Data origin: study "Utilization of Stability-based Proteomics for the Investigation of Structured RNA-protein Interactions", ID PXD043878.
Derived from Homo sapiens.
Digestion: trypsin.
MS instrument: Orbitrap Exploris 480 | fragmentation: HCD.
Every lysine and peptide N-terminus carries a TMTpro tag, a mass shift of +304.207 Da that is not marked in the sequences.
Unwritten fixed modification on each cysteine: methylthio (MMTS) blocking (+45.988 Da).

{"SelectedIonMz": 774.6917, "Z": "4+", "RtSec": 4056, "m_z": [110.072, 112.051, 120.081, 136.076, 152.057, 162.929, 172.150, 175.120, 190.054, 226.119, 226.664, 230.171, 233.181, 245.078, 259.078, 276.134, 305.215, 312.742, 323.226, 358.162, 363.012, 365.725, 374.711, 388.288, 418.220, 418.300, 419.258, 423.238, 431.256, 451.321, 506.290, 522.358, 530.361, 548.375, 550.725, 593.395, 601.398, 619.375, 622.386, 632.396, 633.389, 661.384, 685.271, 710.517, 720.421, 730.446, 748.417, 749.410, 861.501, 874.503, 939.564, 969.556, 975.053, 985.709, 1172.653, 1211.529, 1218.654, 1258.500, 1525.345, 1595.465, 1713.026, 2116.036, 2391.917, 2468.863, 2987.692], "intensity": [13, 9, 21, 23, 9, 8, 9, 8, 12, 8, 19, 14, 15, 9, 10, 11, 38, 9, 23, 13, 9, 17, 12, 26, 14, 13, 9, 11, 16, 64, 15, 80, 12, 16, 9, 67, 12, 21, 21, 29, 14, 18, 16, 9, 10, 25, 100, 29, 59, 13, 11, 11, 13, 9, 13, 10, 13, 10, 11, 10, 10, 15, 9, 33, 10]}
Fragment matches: y1 +K = 451.32, y2 +A = 522.36, y3 +A = 593.40, y12^2 = 939.56, b1 +N = 419.26, b2 +S = 506.29, b3 +L = 619.38, b4 +E = 748.42, b5 +L = 861.50, b8 +LED = 1218.65, b10^2 +PK = 874.50, a4 = 720.42, int LED = 358.16, int PKA = 601.40, int KAE = 633.39, int PKAE = 730.45, tag ion = 305.22
Best match: NSLELLEDPKAEVVDEIAAK [99%]
PTMs: only the fixed ones
Elemental formula: C119[13C]21H234N26[15N]6O44
Calculated mass: 3094.7583 Da
Matched intensity: 45%
Cleavages seen: 10 of 19
From protein: Nuclear protein localization protein 4 homolog (NPLOC4, Q8TAT6)
Position in protein: 283-302
Order not shown by the fragments: L6-D8, P9-K10, A11-I17